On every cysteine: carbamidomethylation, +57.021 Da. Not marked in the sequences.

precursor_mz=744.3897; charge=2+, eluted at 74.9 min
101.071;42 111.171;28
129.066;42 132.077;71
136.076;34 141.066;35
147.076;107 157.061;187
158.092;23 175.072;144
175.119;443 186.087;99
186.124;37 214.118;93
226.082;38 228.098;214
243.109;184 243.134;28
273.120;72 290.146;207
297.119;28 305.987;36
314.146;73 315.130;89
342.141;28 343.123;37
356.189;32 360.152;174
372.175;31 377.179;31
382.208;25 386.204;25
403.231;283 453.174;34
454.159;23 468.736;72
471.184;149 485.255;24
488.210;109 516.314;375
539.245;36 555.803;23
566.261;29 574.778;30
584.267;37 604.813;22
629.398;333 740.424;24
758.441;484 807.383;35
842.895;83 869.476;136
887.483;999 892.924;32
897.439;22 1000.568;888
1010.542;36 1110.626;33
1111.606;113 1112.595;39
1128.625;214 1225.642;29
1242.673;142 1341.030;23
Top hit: SSANQLEEIIIDR (99%)
Chemical formula: C62H106N18O24 | Calculated monoisotopic mass: 1486.7627 Da | Backbone bonds with an ion: 11 of 12 | Protein's organism: Clostridioides difficile | Measured neutral mass: 1486.765 Da
Peak annotations: 887.483 = y(7) | 1000.568 = y(8) | 758.441 = y(6) | 175.119 = y(1) | 516.314 = y(4) | 629.398 = y(5) | 403.231 = y(3) | 228.098 = b(3)-H2O | 1128.625 = y(9) | 290.146 = y(2) | 157.061 = b(2)-H2O | 243.109 = internal-NQ | 360.152 = b(4) | 471.184 = b(5)-NH3 | 175.072 = b(2) | 1242.673 = y(10) | 869.476 = y(7)-H2O | 1111.606 = y(9)-NH3 | 488.210 = b(5) | 147.076 = a(2) | 186.087 = internal-AN | 314.146 = internal-ANQ | 273.120 = y(2)-NH3 | 101.071 = immonium Q | 343.123 = b(4)-NH3 | 584.267 = b(6)-NH3 | 1110.626 = y(9)-H2O | 372.175 = internal-LEE | 1225.642 = y(10)-NH3 | 243.134 = internal-LE | 342.141 = b(4)-H2O | 386.204 = y(3)-NH3 | 740.424 = y(6)-H2O | 158.092 = y(1)-NH3

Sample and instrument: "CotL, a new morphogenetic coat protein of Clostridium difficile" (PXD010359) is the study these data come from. The sample analysed here came from Clostridioides difficile 630. Experimental condition: strain: 630; material: spores; extract: total spore proteins, urea 8 M. Proteolysis was carried out with trypsin. Fragmentation by HCD; spectra measured on Q Exactive HF.